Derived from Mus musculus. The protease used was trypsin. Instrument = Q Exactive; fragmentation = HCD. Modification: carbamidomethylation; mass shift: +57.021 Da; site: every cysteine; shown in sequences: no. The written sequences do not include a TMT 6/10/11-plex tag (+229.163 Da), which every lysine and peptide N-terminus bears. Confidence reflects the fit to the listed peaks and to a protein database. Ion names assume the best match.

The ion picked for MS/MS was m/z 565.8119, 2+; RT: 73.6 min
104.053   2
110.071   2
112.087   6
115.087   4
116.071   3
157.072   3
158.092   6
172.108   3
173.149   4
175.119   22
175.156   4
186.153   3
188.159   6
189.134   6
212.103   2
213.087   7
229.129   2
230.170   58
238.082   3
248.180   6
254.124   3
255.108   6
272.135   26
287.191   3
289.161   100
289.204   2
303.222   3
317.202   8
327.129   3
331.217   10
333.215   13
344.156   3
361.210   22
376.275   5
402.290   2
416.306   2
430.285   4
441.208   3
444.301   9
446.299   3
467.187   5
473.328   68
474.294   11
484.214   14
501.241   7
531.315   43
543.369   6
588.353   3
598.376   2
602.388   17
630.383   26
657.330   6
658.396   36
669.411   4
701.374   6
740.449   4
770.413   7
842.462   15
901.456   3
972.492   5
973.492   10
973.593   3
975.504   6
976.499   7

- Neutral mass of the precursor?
  1129.609 Da, calculated as (m/z − 1.00728) × 2.

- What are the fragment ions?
  175.119 y1+ +R
289.161 y2+ +N
501.241 y4+ +PD
657.330 y6+ +GV
770.413 y7+ +L
361.210 b1+ +M
474.294 b2+ +L
531.315 b3+ +G
630.383 b4+ +V
842.462 b6+ +PD
158.092 y1-NH3+
272.135 y2-NH3+
484.214 y4-NH3+
333.215 a1+
446.299 a2+
602.388 a4+
213.087 int(PD)
327.129 int(PDN)
104.053 imm. M
112.087 imm. R-NH3
230.170 whole tag

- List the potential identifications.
  1. MLGVPDNR 99%

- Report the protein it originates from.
  Xanthine dehydrogenase/oxidase (Xdh, Q00519), residues 782 to 789.

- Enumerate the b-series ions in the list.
  b1, b2, b3, b4 and b6.